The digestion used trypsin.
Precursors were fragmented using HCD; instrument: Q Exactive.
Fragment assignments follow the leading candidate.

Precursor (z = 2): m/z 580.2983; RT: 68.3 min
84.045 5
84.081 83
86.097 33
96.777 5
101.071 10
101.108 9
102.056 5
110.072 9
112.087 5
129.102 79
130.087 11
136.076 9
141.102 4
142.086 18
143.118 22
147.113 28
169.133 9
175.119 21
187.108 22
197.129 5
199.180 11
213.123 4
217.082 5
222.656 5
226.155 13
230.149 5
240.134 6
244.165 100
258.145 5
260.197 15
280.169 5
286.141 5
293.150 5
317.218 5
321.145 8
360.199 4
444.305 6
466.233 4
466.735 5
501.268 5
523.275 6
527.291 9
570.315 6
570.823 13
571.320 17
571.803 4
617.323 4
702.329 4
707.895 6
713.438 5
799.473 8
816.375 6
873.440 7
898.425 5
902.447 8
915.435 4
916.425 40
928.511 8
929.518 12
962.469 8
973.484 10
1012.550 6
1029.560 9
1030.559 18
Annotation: y1+ at 147.113 | y2+ at 244.165 | y8+ at 902.447 | y9+ at 973.484 | b2+ at 258.145 | b6+ at 702.329 | b8+ at 916.425 | y1-H2O+ at 129.102 | y1-NH3+ at 130.087 | y2-H2O+ at 226.155 | b2-H2O+ at 240.134 | a2+ at 230.149 | immonium E-H2O at 84.045 | immonium K-NH3 at 84.081 | immonium L/I at 86.097 | immonium K at 101.108 | immonium E at 102.056
Call: K(cm)ASLDEVDPK (75%)